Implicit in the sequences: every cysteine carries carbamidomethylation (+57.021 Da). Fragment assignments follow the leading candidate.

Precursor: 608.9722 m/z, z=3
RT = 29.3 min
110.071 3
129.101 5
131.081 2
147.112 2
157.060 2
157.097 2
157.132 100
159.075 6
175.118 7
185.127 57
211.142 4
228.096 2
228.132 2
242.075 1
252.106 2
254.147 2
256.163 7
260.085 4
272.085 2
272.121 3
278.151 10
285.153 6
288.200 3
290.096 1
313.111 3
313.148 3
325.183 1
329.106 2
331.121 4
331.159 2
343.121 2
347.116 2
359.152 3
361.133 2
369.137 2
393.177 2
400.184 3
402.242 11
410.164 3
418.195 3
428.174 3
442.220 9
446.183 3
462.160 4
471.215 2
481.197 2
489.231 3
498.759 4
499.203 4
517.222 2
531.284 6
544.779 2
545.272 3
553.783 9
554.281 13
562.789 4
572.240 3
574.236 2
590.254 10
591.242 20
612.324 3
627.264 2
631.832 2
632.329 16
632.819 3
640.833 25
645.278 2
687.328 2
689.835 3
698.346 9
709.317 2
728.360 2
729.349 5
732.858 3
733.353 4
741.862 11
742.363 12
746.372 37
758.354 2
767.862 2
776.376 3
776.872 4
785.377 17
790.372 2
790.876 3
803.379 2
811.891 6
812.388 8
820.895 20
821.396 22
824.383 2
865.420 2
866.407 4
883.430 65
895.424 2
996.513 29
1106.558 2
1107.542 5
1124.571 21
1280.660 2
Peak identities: 175.12 y1 | 288.20 y2 | 402.24 y3 | 531.28 y4 | 632.33 y5 | 746.37 y6 | 883.43 y7 | 442.22 y7²⁺ | 996.51 y8 | 498.76 y8²⁺ | 1124.57 y9 | 562.79 y9²⁺ | 612.32 y10²⁺ | 1280.66 y11 | 640.83 y11²⁺ | 698.35 y12²⁺ | 741.86 y13²⁺ | 785.38 y14²⁺ | 820.90 y15²⁺ | 185.13 b2 | 256.16 b3 | 728.36 y6-H2O | 729.35 y6-NH3 | 865.42 y7-H2O | 866.41 y7-NH3 | 1106.56 y9-H2O | 1107.54 y9-NH3 | 553.78 y9-H2O²⁺ | 554.28 y9-NH3²⁺ | 631.83 y11-H2O²⁺ | 689.84 y12-NH3²⁺ | 732.86 y13-H2O²⁺ | 733.35 y13-NH3²⁺ | 776.38 y14-H2O²⁺ | 811.89 y15-H2O²⁺ | 812.39 y15-NH3²⁺ | 325.18 b4-H2O | 157.13 a2 | 129.10 int(GV-CO) | 131.08 int(AS-CO) | 157.10 int(GV) | 159.08 int(AS) | 228.13 int(VQ) | 242.08 int(SDG-H2O) | 252.11 int(HN) | 260.09 int(SDG) | 272.09 int(SSD-H2O) | 272.12 int(DGV) | 285.15 int(GVQ) | 290.10 int(SSD) | 347.12 int(SSDG) | 359.15 int(SDGV) | 361.13 int(ASSD) | 110.07 imm. H | 742.36 y13²⁺ 13C | 776.87 y14-H2O²⁺ 13C | 821.40 y15²⁺ 13C
Peptide call: ALASSDGVQIHNTENIR
Probability: 99%
Could also be: none found
Elemental formula: C75H125N25O28
Theoretical neutral mass: 1823.9126 Da
Source protein: Ankyrin repeat and SOCS box protein 6 (ASB6, Q9NWX5)

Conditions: Sample origin: Homo sapiens. Fragmentation used: HCD.